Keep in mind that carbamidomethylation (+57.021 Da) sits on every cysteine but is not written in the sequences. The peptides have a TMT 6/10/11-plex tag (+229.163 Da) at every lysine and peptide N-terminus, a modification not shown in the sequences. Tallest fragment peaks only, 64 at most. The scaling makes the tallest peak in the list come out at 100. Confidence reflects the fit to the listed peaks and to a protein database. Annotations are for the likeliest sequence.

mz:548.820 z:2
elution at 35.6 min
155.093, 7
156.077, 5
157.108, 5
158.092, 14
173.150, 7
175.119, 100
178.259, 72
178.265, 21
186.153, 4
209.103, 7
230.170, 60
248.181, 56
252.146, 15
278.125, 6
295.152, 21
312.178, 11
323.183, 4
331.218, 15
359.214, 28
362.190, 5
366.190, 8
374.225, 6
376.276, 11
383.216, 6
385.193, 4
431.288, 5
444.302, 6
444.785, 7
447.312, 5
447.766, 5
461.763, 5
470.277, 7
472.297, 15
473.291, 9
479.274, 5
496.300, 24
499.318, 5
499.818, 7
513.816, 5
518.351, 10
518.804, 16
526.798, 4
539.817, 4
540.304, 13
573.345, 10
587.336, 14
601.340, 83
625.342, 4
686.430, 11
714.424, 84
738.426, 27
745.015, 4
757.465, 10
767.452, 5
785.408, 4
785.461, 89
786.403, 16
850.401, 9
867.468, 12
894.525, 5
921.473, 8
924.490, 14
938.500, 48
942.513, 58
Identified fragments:
157.11 → y1-H2O
158.09 → y1-NH3
175.12 → y1
209.10 → AH internal
230.17 → cleaved tag
295.15 → y2-NH3
312.18 → y2
331.22 → a1
359.21 → b1
366.19 → y3-NH3
383.22 → y3
444.30 → a2
461.76 → b6^2+
472.30 → b2
479.27 → y4-NH3
496.30 → y4
539.82 → precursor-H2O^2+
540.30 → precursor-NH3^2+
573.35 → a3
601.34 → b3
625.34 → y5
686.43 → a4
714.42 → b4
738.43 → y6
757.47 → a5
767.45 → b5-H2O
785.46 → b5
Leading candidate: ELELAHR (0.99)
Chemical formula: C45[13C]4H82N13[15N]O14 | Explained intensity: 57% | Backbone bonds with an ion: 6 of 6 | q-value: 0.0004 | Protein: RNA polymerase-associated protein CTR9 homolog (Ctr9, G3HYL1) | Position in protein: 785-791 | Species: Cricetulus griseus

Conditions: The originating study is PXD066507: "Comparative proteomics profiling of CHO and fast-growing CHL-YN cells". Sample origin: Cricetulus griseus. The sample: tmt channels: CHO-K1-IgG cells, CHL-YN-IgG cells, lung tissue (triplicates); fraction: 23. The digesting enzyme was trypsin. Fragmentation by HCD; spectra measured on Orbitrap Fusion Lumos.